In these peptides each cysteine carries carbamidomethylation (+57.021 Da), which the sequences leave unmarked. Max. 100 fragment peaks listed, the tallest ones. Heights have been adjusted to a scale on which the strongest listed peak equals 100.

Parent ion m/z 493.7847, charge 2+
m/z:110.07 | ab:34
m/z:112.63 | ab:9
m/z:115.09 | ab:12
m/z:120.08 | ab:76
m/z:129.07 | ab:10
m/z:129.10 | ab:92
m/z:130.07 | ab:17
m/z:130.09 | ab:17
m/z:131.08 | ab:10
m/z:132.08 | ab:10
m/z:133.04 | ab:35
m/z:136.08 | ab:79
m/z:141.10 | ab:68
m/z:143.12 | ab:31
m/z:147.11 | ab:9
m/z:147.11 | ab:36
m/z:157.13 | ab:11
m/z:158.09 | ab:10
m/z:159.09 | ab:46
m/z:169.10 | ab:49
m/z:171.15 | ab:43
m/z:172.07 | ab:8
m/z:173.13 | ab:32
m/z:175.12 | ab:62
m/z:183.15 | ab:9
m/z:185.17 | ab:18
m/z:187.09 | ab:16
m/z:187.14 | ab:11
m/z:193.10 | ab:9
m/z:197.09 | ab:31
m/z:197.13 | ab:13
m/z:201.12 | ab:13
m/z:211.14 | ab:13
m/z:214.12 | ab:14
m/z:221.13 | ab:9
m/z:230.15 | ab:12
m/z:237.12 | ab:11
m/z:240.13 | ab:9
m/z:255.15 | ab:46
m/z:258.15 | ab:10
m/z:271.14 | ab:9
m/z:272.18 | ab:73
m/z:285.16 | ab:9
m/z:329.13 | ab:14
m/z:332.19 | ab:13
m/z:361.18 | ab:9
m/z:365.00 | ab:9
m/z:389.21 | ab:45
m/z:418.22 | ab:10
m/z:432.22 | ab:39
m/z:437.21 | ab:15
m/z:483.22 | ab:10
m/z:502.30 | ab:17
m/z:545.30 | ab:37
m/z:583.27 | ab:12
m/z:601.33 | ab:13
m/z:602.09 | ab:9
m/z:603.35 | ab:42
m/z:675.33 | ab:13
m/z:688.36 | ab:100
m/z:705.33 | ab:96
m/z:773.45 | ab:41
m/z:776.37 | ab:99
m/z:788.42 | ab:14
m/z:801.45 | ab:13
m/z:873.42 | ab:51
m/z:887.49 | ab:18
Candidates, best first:
#1 VNGLTLGGQK (99%)
Mods: none
Calculated monoisotopic mass: 985.5556 Da
Mass error: -0.8 ppm
Intensity explained: 20%
Bond coverage: 8 of 9
Cleavage: one end was not made by the enzyme
Labelled peaks: 129.10: y1-H2O, 130.09: y1-NH3, 147.11: y1, 197.09: b2-NH3, 214.12: b2, 258.15: y2-NH3, 271.14: b3, 332.19: y3, 389.21: y4, 502.30: y5, 603.35: y6, 773.45: y8, 887.49: y9

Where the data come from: The biological source of the sample is Homo sapiens. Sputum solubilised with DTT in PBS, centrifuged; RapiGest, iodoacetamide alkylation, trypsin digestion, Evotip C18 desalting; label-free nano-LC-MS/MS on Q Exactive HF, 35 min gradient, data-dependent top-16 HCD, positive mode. Conditions of this sample: material: sputum. enzyme=trypsin. The instrument used was Q Exactive HF.